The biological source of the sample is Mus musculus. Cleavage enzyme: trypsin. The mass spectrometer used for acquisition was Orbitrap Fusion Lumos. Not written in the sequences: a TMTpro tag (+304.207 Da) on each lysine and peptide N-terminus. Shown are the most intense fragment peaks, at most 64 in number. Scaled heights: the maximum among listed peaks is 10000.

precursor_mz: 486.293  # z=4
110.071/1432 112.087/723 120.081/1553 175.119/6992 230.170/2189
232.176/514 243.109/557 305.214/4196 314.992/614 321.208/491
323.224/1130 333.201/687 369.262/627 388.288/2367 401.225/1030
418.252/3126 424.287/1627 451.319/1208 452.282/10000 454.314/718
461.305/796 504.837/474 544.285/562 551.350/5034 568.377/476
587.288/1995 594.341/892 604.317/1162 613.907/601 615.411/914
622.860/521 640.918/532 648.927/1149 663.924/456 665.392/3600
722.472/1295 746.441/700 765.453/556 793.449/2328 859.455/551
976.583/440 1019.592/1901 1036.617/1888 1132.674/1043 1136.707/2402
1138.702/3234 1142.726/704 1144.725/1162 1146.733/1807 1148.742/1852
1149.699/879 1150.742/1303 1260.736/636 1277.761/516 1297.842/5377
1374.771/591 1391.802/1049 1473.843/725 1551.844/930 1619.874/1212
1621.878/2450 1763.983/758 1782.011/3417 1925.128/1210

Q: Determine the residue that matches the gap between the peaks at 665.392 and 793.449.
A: The separation is 128.057, consistent with glutamine (Q) at residue mass 128.059.

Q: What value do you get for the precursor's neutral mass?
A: Taking the proton mass 1.00728 off the m/z and then multiplying by 4 gives 1941.143 Da.

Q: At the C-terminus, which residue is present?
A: Arginine, written R.

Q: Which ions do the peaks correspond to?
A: y(1) = 175.119, y(3) = 418.252, y(5) = 604.317, y(6) = 1036.617, y(7) = 1149.699, y(8) = 1277.761, y(9) = 1391.802, b(1) = 452.282, b(2) = 551.350, b(3) = 665.392, b(4) = 793.449, y(3)-NH3 = 401.225, y(5)-NH3 = 587.288, y(6)-NH3 = 1019.592, y(7)-NH3 = 1132.674, y(8)-NH3 = 1260.736, y(9)-NH3 = 1374.771, y(10)-NH3 = 1473.843, a(1) = 424.287, a(4) = 765.453, int. NQ = 243.109, R-NH3 immonium = 112.087, F immonium = 120.081, intact tag = 305.214

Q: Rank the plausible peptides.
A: FVNQLKGESRR
Certainty: 0.99
Next best: none in contention

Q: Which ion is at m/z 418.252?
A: The peak at m/z 418.252 is y(3): the last 3 residues (SRR), charge 1+.